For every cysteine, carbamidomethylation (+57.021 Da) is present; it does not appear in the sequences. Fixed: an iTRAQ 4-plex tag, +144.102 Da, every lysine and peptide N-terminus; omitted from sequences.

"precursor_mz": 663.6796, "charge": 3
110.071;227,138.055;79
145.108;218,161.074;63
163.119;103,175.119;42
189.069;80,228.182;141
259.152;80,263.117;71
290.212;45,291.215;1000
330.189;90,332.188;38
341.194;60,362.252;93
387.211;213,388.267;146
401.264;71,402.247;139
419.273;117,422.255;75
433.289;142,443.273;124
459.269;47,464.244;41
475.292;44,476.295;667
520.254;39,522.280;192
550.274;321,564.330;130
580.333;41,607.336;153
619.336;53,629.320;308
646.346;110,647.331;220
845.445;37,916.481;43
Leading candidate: NAIHTYTQAGSHMAAK (0.99)
Modified residues: only the fixed ones
Elemental formula: C80[13C]6H137N25[15N]2O25S
Neutral mass: 1988.017 Da
Fragment annotation:
110.071;227 imm. H,138.055;79 ?
145.108;218 whole tag,161.074;63 ?
163.119;103 ?,175.119;42 ?
189.069;80 ?,228.182;141 ?
259.152;80 b1,263.117;71 ?
290.212;45 ?,291.215;1000 y1
330.189;90 b2,332.188;38 b5-H2O 2+
341.194;60 b5 2+,362.252;93 y2
387.211;213 ?,388.267;146 ?
401.264;71 ?,402.247;139 ?
419.273;117 ?,422.255;75 ?
433.289;142 y3,443.273;124 b3
459.269;47 ?,464.244;41 b7-H2O 2+
475.292;44 ?,476.295;667 ?
520.254;39 ?,522.280;192 ?
550.274;321 ?,564.330;130 y4
580.333;41 b4,607.336;153 ?
619.336;53 ?,629.320;308 ?
646.346;110 ?,647.331;220 ?
845.445;37 y7,916.481;43 y8

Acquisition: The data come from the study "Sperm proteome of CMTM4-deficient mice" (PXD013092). Biological source: Mus musculus. Recorded for this sample: material: sperm; itraq mix: Cmtm4 knockout and wild type. The digesting enzyme was trypsin. MS instrument: Q Exactive.